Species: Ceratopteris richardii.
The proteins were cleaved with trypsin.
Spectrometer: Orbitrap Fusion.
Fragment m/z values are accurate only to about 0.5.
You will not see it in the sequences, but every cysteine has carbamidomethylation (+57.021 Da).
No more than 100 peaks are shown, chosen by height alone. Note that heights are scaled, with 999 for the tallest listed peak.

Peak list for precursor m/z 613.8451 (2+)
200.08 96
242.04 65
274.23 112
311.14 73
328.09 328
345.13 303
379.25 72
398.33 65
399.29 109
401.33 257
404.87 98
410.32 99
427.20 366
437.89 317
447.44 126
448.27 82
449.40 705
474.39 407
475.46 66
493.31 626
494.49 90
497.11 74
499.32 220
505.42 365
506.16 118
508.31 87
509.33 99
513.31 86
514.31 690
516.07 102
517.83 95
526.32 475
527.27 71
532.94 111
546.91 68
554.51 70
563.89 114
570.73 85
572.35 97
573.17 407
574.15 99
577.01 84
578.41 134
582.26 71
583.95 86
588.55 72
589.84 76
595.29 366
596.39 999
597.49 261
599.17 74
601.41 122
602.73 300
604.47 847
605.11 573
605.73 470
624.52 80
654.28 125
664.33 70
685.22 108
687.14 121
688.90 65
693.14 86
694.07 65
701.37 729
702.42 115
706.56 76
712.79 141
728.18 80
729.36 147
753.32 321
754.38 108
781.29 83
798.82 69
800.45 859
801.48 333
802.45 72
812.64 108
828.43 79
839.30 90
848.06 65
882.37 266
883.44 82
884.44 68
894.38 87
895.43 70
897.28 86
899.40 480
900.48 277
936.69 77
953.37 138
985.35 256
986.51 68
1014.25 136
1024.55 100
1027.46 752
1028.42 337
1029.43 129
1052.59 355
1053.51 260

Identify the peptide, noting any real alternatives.
AQQVVQVEAVR
Confidence: 0.99
Competing matches: n/a

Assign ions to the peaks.
274.23 is y(2)+, 345.13 is y(3)+, 474.39 is y(4)+, 573.17 is y(5)+, 701.37 is y(6)+, 800.45 is y(7)+, 899.40 is y(8)+, 1027.46 is y(9)+, 514.31 is y(9)++, 578.41 is y(10)++, 200.08 is b(2)+, 328.09 is b(3)+, 427.20 is b(4)+, 526.32 is b(5)+, 654.28 is b(6)+, 753.32 is b(7)+, 882.37 is b(8)+, 953.37 is b(9)+, 1052.59 is b(10)+, 311.14 is b(3)-NH3+, 508.31 is b(5)-H2O+, 399.29 is a(4)+, 604.47 is p-H2O++, 475.46 is y(4)+ isotope, 527.27 is b(5)+ isotope, 574.15 is y(5)+ isotope, 702.42 is y(6)+ isotope, 754.38 is b(7)+ isotope, 801.48 is y(7)+ isotope, 883.44 is b(8)+ isotope, 900.48 is y(8)+ isotope, 1028.42 is y(9)+ isotope, 1053.51 is b(10)+ isotope

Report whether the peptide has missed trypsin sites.
The peptide contains none.

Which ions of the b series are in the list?
b2, b3, b4, b5, b6, b7, b8, b9 and b10.